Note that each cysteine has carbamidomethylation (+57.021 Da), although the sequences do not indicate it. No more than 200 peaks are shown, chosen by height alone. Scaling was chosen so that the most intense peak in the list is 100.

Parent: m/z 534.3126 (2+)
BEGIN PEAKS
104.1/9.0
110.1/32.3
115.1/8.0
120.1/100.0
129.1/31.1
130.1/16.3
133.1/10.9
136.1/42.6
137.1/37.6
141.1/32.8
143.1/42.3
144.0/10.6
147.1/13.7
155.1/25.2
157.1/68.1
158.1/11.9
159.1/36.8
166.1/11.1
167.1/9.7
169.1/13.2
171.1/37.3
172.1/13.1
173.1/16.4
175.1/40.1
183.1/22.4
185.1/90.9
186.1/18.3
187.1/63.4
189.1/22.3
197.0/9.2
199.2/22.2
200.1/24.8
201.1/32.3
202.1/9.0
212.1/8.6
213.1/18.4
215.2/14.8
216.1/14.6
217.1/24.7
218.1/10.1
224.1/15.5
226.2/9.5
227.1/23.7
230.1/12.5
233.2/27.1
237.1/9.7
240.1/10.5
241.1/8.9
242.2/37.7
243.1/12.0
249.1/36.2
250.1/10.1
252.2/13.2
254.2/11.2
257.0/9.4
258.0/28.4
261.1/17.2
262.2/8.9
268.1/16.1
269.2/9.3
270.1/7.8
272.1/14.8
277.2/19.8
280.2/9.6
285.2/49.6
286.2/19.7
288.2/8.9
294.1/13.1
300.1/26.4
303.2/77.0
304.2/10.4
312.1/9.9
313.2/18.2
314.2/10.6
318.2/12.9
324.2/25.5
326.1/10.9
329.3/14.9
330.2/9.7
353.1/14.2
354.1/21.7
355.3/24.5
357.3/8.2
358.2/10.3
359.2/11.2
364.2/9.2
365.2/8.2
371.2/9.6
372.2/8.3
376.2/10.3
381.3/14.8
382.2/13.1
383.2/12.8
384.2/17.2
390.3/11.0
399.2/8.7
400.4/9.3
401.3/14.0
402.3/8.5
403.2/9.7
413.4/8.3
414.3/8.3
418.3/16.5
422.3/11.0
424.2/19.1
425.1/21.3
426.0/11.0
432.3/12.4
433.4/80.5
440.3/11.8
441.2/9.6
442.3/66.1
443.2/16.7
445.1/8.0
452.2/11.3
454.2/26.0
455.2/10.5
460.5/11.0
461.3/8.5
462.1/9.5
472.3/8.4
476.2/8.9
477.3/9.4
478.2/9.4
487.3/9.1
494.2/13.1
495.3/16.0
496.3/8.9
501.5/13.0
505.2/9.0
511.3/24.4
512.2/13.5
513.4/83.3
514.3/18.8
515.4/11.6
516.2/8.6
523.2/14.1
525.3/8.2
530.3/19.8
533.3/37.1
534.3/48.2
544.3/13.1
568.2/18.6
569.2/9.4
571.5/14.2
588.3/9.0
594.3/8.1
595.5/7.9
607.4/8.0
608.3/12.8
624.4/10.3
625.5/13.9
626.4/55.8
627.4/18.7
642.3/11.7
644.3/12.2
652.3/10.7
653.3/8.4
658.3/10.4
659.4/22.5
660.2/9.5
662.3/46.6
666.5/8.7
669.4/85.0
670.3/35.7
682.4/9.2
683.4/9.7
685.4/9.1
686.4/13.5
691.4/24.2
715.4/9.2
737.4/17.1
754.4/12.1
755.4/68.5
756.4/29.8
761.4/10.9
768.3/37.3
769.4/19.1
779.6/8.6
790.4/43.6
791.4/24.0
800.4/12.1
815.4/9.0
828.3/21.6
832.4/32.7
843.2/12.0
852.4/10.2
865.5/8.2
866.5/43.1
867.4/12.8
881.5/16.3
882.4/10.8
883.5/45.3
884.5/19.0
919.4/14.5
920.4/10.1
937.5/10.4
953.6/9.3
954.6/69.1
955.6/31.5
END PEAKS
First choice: IAQEIASLSK[Label:13C(6)15N(2)]
P(correct): 0.99
Monoisotopic mass: 1066.6114 Da
Share of listed intensity explained: 21%
Bonds covered: 8 of 9
From protein: RalA-binding protein 1 (RALBP1, Q15311)
Taxon: Homo sapiens
Measured neutral mass: 1066.611 Da
Order not fixed by the main ion series: A6-S7
Annotated peaks:
ion	m/z
y1	155.1
a2	157.1
b2	185.1
y2	242.2
a3	285.2
b3	313.2
y3	355.3
a4	414.3
y4 or b4	442.3
y5	513.4
y5 M+1	514.3
precursor-H2O++	525.3
y6	626.4
y6 M+1	627.4
y7	755.4
y7 M+1	756.4
y8	883.5
y8 M+1	884.5
y9	954.6
y9 M+1	955.6

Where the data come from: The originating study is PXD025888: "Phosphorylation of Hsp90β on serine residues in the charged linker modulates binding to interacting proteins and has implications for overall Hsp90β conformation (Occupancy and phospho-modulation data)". The biological material was derived from Homo sapiens. Mass spectrometer: Orbitrap Fusion. MS2 resolution: low (0.5 m/z tolerance).